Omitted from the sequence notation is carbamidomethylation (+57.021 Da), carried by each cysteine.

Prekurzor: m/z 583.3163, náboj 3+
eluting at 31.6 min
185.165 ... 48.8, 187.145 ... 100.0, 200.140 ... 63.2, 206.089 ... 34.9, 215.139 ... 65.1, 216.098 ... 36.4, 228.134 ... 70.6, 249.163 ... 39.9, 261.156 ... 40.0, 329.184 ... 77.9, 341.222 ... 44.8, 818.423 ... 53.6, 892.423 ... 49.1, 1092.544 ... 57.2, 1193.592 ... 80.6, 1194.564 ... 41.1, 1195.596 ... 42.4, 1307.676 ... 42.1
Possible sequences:
1. ITNLLTSIEMENKNK - 90%
Modifications: none
Calculated monoisotopic mass: 1746.9186 Da
Precursor mass error: +4.8 ppm
Backbone bonds with an ion: 6 of 14
Measured neutral mass: 1746.927 Da
Peak assignments:
m/z 187.15: a2
m/z 200.14: internal NL-CO
m/z 215.14: b2
m/z 216.10: internal TN
m/z 228.13: internal NL
m/z 261.16: y2
m/z 329.18: b3
m/z 341.22: internal NLL
m/z 892.42: y7
m/z 1092.54: y9
m/z 1193.59: y10

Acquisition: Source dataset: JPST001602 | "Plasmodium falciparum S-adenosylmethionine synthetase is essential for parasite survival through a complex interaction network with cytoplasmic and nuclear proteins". Experimental condition: organism: Plasmodium falciparum; strain: NF54; extract: streptavidin pull-down of biotinylated proteins; method: nanoLC-MS/MS Orbitrap Exploris 480 DDA positive mode. Enzymatic digestion was performed using trypsin. Fragmented by HCD.